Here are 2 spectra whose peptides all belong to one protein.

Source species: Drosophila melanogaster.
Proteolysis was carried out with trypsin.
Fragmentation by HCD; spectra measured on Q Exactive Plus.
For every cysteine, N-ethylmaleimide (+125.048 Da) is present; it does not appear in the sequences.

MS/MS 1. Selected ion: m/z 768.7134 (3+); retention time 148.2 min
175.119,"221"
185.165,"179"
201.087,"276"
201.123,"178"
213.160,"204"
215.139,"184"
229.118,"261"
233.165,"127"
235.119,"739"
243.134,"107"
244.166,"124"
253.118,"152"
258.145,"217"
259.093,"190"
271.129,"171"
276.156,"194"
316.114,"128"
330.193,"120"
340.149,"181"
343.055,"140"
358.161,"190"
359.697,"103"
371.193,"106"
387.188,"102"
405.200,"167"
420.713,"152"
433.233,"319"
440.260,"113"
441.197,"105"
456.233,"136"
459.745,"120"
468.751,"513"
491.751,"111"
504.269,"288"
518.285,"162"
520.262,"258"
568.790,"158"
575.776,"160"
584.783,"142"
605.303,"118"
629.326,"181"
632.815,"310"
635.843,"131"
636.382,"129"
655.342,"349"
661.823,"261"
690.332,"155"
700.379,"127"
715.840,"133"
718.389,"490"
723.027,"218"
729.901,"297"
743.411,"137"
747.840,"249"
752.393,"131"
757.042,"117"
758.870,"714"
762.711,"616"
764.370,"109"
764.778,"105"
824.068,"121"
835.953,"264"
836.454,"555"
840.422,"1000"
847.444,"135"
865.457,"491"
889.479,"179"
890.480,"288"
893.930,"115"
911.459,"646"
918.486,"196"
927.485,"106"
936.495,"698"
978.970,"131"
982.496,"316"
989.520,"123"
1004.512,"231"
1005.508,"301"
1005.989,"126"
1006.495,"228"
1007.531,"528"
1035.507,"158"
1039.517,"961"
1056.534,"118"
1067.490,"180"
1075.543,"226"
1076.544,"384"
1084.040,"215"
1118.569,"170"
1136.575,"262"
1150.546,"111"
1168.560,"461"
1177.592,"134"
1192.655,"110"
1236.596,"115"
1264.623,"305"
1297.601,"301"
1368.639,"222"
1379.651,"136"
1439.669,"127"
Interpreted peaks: 276.156 is y2, 405.200 is y3, 518.285 is y4, 655.342 is y5, 840.422 is y7, 420.713 is y7++, 911.459 is y8, 456.233 is y8++, 982.496 is y9, 491.751 is y9++, 1039.517 is y10, 520.262 is y10++, 1168.560 is y11, 584.783 is y11++, 1297.601 is y12, 1368.639 is y13, 1439.669 is y14, 978.970 is y18++, 1035.507 is y19++, 1084.040 is y20++, 723.027 is y20+++, 235.119 is b2, 605.303 is b5, 718.389 is b6, 359.697 is b6++, 865.457 is b7, 433.233 is b7++, 936.495 is b8, 468.751 is b8++, 1007.531 is b9, 504.269 is b9++, 1136.575 is b10, 568.790 is b10++, 661.823 is b12++, 893.930 is b17++, 258.145 is y2-H2O, 387.188 is y3-H2O, 1150.546 is y11-H2O, 575.776 is y11-H2O++, 330.193 is b3-H2O, 700.379 is b6-H2O, 847.444 is b7-H2O, 918.486 is b8-H2O, 459.745 is b8-H2O++, 989.520 is b9-H2O, 1118.569 is b10-H2O, 1005.989 is b19-H2O++, 762.711 is precursor-H2O+++, 201.087 is internal-AE, 215.139 is internal-EL-CO, 243.134 is internal-EL, 259.093 is internal-EQ(deam), 316.114 is internal-EQ(deam)G, 371.193 is internal-LQE, 1006.495 is b19-H2O++ isotope
Interpretation: HPLQELFAAEQ(deam)GAAGQHLEEK 99%

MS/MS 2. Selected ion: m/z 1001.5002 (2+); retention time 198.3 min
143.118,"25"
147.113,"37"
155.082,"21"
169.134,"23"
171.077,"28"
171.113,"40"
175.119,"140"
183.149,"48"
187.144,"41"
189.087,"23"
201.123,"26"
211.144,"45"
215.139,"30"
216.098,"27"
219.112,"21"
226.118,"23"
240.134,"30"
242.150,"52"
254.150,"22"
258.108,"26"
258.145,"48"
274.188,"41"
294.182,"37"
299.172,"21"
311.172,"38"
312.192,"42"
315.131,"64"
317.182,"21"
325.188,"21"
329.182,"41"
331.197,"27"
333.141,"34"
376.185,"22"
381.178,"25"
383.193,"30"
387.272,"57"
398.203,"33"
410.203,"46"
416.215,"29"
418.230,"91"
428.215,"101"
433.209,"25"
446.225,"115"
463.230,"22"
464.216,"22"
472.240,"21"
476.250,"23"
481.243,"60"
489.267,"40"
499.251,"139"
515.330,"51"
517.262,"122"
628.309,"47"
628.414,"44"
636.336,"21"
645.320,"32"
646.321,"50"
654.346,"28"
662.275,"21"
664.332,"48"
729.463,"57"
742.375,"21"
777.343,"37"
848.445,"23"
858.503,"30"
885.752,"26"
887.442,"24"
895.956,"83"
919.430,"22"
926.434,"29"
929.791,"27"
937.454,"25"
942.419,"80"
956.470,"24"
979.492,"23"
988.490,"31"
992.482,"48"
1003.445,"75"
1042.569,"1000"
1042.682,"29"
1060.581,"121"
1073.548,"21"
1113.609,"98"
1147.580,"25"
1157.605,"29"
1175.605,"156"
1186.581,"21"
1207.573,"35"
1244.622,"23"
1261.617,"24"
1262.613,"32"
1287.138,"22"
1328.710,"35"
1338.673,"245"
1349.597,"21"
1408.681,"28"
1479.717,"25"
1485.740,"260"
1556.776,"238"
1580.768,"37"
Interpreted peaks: 175.119 is y1, 274.188 is y2, 387.272 is y3, 515.330 is y4, 628.414 is y5, 729.463 is y6, 858.503 is y7, 1060.581 is y8, 1175.605 is y9, 1338.673 is y10, 1485.740 is y11, 1556.776 is y12, 189.087 is b2, 333.141 is b4, 446.225 is b5, 517.262 is b6, 664.332 is b7, 942.419 is b9, 1042.569 is y8-H2O, 1157.605 is y9-H2O, 171.077 is b2-H2O, 258.108 is b3-H2O, 315.131 is b4-H2O, 428.215 is b5-H2O, 499.251 is b6-H2O, 646.321 is b7-H2O, 418.230 is a5, 489.267 is a6, 636.336 is a7, 143.118 is internal-GL-CO, 171.113 is internal-GL, 187.144 is internal-TL-CO, 215.139 is internal-TL, 219.112 is internal-AF, 240.134 is internal-SGL-H2O, 242.150 is internal-LQ, 258.145 is internal-SGL, 329.182 is internal-SGLA, 472.240 is internal-ETLQ
Interpretation: TSSGLAFYDW(ox)ETLQLVR 90%

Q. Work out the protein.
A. Coatomer subunit beta' (beta'COP, O62621).

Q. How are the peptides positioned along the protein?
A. TSSGLAFYDWETLQLVR (445-461), HPLQELFAAEQGAAGQHLEEK (836-856).

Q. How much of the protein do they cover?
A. 4% of the protein: 38 of 914 residues.